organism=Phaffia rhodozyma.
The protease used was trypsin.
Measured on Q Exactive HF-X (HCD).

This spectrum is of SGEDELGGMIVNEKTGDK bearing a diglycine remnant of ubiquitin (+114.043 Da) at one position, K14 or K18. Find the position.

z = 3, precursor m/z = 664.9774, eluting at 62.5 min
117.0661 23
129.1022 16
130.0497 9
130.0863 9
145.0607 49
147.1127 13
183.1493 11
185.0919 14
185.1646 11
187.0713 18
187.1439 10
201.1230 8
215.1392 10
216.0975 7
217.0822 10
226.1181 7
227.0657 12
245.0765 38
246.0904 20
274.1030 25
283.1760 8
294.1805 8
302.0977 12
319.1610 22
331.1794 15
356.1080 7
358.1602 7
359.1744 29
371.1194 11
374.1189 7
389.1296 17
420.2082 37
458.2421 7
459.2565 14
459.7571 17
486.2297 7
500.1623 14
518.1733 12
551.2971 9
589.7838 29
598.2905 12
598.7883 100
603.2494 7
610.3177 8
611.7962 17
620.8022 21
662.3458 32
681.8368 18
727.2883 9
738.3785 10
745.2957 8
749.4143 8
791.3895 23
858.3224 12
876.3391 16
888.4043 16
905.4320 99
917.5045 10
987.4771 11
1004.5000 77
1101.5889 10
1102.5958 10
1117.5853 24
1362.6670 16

Ion(s) y1 at 147.1127, y3 at 319.1610 and y4 at 420.2082: match for K14, no match for K18. SGEDELGGMIVNEK[+114.0429]TGDK, modified at K14.

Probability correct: 0.99
Peak identities: {"a2": 117.0661, "y1-H2O": 129.1022, "y1-NH3": 130.0863, "b2": 145.0607, "y1": 147.1127, "internal GE": 187.0713, "internal ED-CO": 217.0822, "internal ED-H2O": 227.0657, "internal ED": 245.0765, "internal GGM": 246.0904, "b3": 274.1030, "internal GED": 302.0977, "y3": 319.1610, "internal EDE-H2O": 356.1080, "internal DEL": 358.1602, "internal LGGM": 359.1744, "b4-H2O": 371.1194, "internal EDE": 374.1189, "b4": 389.1296, "y4": 420.2082, "internal MIVN": 458.2421, "internal NEK[+114.0429]": 486.2297, "b5-H2O": 500.1623, "b5": 518.1733, "y5": 662.3458, "y12++": 681.8368, "b8-H2O": 727.2883, "y13++": 738.3785, "b8": 745.2957, "y6": 791.3895, "b9-H2O": 858.3224, "b9": 876.3391, "y7-NH3": 888.4043, "y7": 905.4320, "y8-NH3": 987.4771, "y8": 1004.5000, "y9": 1117.5853, "y12": 1362.6670}